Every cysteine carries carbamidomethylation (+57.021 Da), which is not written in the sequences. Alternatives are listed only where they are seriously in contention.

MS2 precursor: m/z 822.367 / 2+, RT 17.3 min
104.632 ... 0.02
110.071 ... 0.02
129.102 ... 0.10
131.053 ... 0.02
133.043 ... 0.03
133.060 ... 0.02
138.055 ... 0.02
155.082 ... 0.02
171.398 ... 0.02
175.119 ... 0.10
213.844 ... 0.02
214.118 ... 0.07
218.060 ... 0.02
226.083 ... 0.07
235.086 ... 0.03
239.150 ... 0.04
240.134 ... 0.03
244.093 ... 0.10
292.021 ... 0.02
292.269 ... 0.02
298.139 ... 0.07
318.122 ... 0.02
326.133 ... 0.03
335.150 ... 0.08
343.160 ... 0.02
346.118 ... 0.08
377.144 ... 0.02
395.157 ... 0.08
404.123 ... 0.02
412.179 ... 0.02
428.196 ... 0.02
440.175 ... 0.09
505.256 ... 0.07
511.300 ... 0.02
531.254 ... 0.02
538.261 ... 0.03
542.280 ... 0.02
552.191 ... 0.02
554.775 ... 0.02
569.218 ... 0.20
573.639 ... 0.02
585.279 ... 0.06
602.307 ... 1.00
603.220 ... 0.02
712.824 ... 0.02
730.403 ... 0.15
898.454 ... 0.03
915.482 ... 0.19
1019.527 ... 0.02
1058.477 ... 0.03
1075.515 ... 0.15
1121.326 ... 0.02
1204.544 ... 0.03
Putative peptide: [Gln->pyro-Glu]-QDVNECGQKPGLCR
Estimated confidence: very high, 99%
PTMs: cyclisation to pyroglutamate on the N-terminus; Formula: C65H106N22O24S2; Calculated mass: 1642.7192 Da; From protein: Neurogenic locus notch homolog protein 1 (NOTCH1, P46531); Residues: 177-190; Taxon: Homo sapiens; Order not shown by the fragments: Q1-V3, G7-Q8, G11-L12
What each peak is: immonium C(cam) at 133.04, int. PG at 155.08, y1 at 175.12, int. VN at 214.12, int. CG at 218.06, int. NE-18 at 226.08, int. NE at 244.09, a3 at 298.14, y2-17 at 318.12, b3 at 326.13, y2 at 335.15, int. VNE at 343.16, int. CGQ at 346.12, int. NEC at 404.12, a4 at 412.18, int. PGLC at 428.20, b4 at 440.18, y4 at 505.26, y9^2+ at 538.26, b5-17 at 552.19, b5 at 569.22, y5-17 at 585.28, y5 at 602.31, y6 at 730.40, y8-17 at 898.45, y8 at 915.48, y9-17 at 1058.48, y9 at 1075.52, y10 at 1204.54

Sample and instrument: The sample was obtained from Homo sapiens. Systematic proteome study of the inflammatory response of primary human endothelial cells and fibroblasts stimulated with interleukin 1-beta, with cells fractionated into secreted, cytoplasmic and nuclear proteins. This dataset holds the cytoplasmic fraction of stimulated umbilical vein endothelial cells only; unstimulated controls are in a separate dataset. Conditions of this sample: strain: HUVEC (primary human umbilical vein endothelial cells); material: endothelial cells; treatment: interleukin 1-beta; extract: cytoplasmic fraction; method: Q Exactive, data-dependent acquisition, label-free. The protease here was trypsin. For these spectra the fragmentation method was HCD.